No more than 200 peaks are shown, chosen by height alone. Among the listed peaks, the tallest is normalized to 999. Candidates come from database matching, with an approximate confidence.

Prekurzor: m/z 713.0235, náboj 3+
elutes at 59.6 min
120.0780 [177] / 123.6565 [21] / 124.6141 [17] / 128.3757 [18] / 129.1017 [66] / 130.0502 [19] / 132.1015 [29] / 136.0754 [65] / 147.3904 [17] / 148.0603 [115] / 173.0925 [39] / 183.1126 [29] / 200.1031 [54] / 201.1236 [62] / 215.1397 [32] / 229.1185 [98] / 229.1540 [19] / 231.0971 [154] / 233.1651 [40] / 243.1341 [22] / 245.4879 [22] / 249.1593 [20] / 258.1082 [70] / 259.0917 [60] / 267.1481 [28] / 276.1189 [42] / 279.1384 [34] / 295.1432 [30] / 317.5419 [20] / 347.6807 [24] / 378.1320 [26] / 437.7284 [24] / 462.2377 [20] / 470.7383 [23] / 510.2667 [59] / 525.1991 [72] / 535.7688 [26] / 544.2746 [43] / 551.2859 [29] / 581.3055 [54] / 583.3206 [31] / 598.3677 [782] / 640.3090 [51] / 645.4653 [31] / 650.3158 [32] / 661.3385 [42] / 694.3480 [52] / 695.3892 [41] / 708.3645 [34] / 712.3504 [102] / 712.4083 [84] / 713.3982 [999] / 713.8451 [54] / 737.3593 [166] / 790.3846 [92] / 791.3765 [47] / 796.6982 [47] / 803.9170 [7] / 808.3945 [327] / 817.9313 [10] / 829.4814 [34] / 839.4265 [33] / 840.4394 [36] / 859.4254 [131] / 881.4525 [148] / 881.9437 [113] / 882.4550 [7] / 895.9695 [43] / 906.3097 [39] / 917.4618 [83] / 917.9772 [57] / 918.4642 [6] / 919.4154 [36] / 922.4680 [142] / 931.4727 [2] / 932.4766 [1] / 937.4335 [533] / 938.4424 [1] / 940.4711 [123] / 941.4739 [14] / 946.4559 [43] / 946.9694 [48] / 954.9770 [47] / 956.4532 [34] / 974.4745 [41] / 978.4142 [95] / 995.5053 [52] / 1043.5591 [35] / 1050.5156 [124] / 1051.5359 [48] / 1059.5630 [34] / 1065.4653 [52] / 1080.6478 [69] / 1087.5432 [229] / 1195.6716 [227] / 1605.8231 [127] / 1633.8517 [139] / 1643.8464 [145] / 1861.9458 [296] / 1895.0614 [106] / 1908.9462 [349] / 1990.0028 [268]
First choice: LDPEREVTFLEASRFAQE
Est. probability: 0.99
Next best: none close
Modified residues: none; Calculated mass: 2136.0487 Da; Error: -0.0 ppm; Bond coverage: 10 of 17; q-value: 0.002; Protein: Ras-related protein Rab-4B (RAB4B, P61018); Order not shown by the fragments: L1-D2, P3-V7, S13-R14, F15-A16
Assigned peaks:
| m/z | ion |
|---|---|
| 130.0502 | y1-H2O |
| 148.0603 | y1 |
| 200.1031 | AQ internal |
| 201.1236 | a2 |
| 215.1397 | LE-CO internal |
| 229.1185 | b2 |
| 243.1341 | LE internal |
| 258.1082 | y2-H2O |
| 259.0917 | y2-NH3 |
| 276.1189 | y2 |
| 470.7383 | b8^2+ |
| 544.2746 | b9^2+ |
| 737.3593 | y6 |
| 790.3846 | y7-H2O |
| 808.3945 | y7 |
| 839.4265 | b7 |
| 922.4680 | b8-H2O |
| 931.4727 | b16^2+ |
| 937.4335 | y8 |
| 938.4424 | y8 iso1 |
| 940.4711 | b8 |
| 941.4739 | b8 iso1 |
| 946.4559 | y16-NH3^2+ |
| 954.9770 | y16^2+ |
| 995.5053 | b17^2+ |
| 1050.5156 | y9 |
| 1087.5432 | b9 |
| 1643.8464 | b14 |
| 1861.9458 | b16 |
| 1908.9462 | y16 |
| 1990.0028 | b17 |

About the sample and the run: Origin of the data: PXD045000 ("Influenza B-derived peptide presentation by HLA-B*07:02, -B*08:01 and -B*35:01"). Sampled organism(s): Homo sapiens. Conditions of this sample: strain: C1R.B*07:02; material: B-lymphoblastoid cells; genotype: transfected with HLA-B*07:02; treatment: uninfected; extract: HLA class I peptides immunopurified with W6/32 antibody; fraction: pool 8. Digestion protocol: none (no protease). Which instrument? Q Exactive.